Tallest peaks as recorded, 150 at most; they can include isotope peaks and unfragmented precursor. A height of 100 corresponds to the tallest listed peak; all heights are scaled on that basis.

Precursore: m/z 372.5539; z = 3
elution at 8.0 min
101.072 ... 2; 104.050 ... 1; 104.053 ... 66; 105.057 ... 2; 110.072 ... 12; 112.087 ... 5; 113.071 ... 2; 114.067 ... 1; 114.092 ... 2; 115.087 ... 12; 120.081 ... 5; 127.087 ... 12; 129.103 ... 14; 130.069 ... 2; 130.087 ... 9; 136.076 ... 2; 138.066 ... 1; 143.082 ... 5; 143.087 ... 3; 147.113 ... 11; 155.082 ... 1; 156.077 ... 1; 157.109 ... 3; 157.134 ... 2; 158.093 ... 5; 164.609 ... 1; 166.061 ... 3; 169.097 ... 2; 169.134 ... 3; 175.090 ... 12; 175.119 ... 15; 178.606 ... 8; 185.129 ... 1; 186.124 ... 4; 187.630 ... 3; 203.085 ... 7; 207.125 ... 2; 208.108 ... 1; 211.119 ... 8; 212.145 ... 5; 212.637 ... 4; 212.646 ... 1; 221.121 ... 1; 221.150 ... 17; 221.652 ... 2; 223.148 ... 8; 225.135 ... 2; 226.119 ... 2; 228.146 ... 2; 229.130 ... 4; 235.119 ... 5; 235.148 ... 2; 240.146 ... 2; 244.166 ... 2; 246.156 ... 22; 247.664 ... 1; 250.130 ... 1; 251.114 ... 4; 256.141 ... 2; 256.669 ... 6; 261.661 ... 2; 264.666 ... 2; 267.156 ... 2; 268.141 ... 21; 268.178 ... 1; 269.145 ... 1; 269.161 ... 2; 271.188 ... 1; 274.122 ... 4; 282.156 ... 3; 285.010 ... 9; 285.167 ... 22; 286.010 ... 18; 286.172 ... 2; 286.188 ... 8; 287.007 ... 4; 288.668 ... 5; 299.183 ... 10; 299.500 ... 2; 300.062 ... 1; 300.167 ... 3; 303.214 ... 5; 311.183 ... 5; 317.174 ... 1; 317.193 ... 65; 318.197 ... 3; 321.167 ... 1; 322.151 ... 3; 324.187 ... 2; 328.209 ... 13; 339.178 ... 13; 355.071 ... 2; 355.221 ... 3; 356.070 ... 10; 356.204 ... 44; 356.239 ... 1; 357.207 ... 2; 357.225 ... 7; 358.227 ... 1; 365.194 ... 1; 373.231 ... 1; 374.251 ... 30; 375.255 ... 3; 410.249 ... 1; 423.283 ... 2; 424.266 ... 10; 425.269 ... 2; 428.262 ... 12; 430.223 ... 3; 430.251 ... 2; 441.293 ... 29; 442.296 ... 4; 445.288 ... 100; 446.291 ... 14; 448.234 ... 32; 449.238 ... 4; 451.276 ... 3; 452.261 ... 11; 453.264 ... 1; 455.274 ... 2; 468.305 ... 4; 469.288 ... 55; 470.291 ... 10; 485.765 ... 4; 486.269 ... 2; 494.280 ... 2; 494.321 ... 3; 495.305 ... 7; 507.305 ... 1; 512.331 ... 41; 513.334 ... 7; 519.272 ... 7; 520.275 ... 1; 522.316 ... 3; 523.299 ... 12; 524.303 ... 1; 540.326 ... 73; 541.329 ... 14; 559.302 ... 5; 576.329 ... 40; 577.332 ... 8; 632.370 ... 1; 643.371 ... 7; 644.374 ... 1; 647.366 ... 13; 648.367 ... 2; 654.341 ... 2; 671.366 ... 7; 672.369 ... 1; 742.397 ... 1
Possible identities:
1) QRALAMAARK [0.99]
Mods: none
Chemical formula: C46H86N18O12S
Intensity explained: 68%
Cleavages seen: 8 of 9
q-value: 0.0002
Protein match: Myosin-14 (Myh14, Q6URW6)
Position in protein: 1632-1641
Species: Mus musculus
Fragment assignments: a_1 at 101.072, immonium M at 104.053, immonium M iso1 at 105.057, immonium R-NH3 at 112.087, int(AA-CO) at 115.087, y_1-H2O at 129.103, y_1-NH3 at 130.087, int(AA) at 143.082, b_2++ at 143.087, y_1 at 147.113, int(AL-CO) at 157.134, int(AM-CO) at 175.090, b_3++ at 178.606, int(AL) at 185.129, y_3++ at 187.630, int(AM) at 203.085, y_4++ at 223.148, int(RA) at 228.146, b_4++ at 235.148, b_5-H2O++ at 261.661, b_2-H2O at 267.156, b_2-NH3 at 268.141, b_2-NH3 iso1 at 269.145, int(AMA) at 274.122, b_2 at 285.167, b_2 iso1 at 286.172, y_2-NH3 at 286.188, y_5++ at 288.668, int(AAR) at 299.183, y_2 at 303.214, y_6++ at 324.187, a_3 at 328.209, b_3-NH3 at 339.178, b_3 at 356.204, y_3-H2O at 356.239, b_3 iso1 at 357.207, y_3-NH3 at 357.225, y_3-NH3 iso1 at 358.227, y_3 at 374.251, y_3 iso1 at 375.255, y_4-NH3 at 428.262, int(MAAR) at 430.223, a_4 at 441.293, a_4 iso1 at 442.296, y_4 at 445.288, y_4 iso1 at 446.291, b_4-H2O at 451.276, b_4-NH3 at 452.261, b_4-NH3 iso1 at 453.264, b_4 at 469.288, b_4 iso1 at 470.291, a_5 at 512.331, a_5 iso1 at 513.334, b_5-H2O at 522.316, b_5-NH3 at 523.299, b_5-NH3 iso1 at 524.303, b_5 at 540.326, b_5 iso1 at 541.329, y_5-NH3 at 559.302, y_5 at 576.329, y_5 iso1 at 577.332, a_6 at 643.371, a_6 iso1 at 644.374, y_6 at 647.366, y_6 iso1 at 648.367, b_6-NH3 at 654.341, b_6 at 671.366, b_6 iso1 at 672.369, b_7 at 742.397

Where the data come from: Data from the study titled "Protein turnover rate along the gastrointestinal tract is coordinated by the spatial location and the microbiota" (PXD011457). Biological source: Mus musculus. Sample details: treatment: germ-free. Proteins were digested with trypsin. Fragmentation mode: HCD.